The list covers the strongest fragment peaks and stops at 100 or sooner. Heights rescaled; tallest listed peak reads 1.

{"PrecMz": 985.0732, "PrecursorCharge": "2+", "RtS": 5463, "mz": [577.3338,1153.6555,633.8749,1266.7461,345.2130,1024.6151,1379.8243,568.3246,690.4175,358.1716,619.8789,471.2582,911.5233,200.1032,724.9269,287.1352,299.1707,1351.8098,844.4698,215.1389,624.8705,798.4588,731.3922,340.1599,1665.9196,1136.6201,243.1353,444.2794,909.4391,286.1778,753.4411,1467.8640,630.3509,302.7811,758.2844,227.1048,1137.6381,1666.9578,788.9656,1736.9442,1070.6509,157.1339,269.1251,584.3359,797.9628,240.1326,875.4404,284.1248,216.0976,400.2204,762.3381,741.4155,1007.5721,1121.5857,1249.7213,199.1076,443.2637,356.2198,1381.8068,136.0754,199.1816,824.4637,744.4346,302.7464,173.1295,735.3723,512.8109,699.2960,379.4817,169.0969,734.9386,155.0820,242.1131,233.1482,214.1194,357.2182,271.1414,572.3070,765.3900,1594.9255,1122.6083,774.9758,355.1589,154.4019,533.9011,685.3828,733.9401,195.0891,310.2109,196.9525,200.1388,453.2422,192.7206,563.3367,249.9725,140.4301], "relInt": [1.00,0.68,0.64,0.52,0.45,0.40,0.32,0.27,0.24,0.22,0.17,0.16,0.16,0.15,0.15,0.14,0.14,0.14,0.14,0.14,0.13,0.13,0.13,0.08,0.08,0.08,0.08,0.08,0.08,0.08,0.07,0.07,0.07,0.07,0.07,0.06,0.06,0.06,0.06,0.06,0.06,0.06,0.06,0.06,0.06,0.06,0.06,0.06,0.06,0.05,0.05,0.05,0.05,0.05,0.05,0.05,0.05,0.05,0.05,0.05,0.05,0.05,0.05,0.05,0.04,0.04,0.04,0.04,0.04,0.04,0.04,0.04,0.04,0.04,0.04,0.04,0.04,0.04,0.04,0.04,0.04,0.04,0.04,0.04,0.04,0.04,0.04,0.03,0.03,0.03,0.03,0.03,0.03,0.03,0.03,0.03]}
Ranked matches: {"QAVITRELIEIISGAAALT": 0.98}
PTMs: none; Theoretical neutral mass: 1968.1255 Da; Mass error: +3.2 ppm; Bond coverage: 11 of 18; Taxon: Drosophila melanogaster; Measured neutral mass: 1968.132 Da; Residues the ladder does not order: Q1-A2, I4-E7, G14-A15, L18-T19
Fragment ions:
- y2, 233.1482
- b2, 200.1032
- b3, 299.1707
- b7, 798.4588
- b8, 911.5233
- b9, 1024.6151
- b9++, 512.8109
- b10, 1153.6555
- b10++, 577.3338
- b11, 1266.7461
- b11++, 633.8749
- b12, 1379.8243
- b12++, 690.4175
- b13++, 733.9401
- b15, 1594.9255
- b15++, 797.9628
- y2-H2O, 215.1389
- y3-H2O, 286.1778
- y4-H2O, 357.2182
- y7-H2O, 572.3070
- y8-H2O, 685.3828
- b10-NH3, 1136.6201
- b10-H2O++, 568.3246
- b11-NH3, 1249.7213
- b11-H2O++, 624.8705
- b13-H2O++, 724.9269
- b14-H2O++, 753.4411
- b15-H2O++, 788.9656
- b16-H2O++, 824.4637
- internal AAA, 214.1194
- internal SGA, 216.0976
- internal EL, 243.1353
- internal GAAA, 271.1414
- internal SGAA, 287.1352
- internal ELI, 356.2198

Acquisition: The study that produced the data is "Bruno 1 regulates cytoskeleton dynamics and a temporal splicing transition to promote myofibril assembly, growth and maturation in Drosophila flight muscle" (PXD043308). This one is from Drosophila melanogaster. Conditions of this sample: material: flight muscle. Peptides were generated by digestion with trypsin. Setup: Q Exactive HF, HCD.